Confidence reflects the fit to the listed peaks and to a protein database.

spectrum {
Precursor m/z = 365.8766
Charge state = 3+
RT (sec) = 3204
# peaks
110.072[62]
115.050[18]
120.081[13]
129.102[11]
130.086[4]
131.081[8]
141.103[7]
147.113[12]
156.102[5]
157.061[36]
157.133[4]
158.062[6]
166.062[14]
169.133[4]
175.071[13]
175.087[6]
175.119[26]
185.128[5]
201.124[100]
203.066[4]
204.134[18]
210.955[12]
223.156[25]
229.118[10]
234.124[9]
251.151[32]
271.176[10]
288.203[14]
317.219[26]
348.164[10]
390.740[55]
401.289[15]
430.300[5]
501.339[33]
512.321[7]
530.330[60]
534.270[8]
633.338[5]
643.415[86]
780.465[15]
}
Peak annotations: y1 at 175.119, y2 at 288.203, y3 at 401.289, y4 at 530.330, y5 at 643.415, y6++ at 390.740, b2 at 203.066, y2-NH3 at 271.176, y4-H2O at 512.321, a2 at 175.071, internal DI-CO at 201.124, internal IH-CO at 223.156, internal DI at 229.118, internal IH at 251.151, imm(H) at 110.072
Proposed peptides:
1. SDIHIEIIR [0.99]
Molecular formula: C48H82N14O15
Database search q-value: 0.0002
Protein match: Cobyric acid synthase (cobQ, Q180T4)

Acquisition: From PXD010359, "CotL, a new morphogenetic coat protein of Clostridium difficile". Sample: Clostridioides difficile 630. Sample conditions: strain: 630; material: spores; extract: total spore proteins, urea 8 M. The proteins underwent trypsin digestion. Fragmentation by HCD; spectra measured on Q Exactive HF.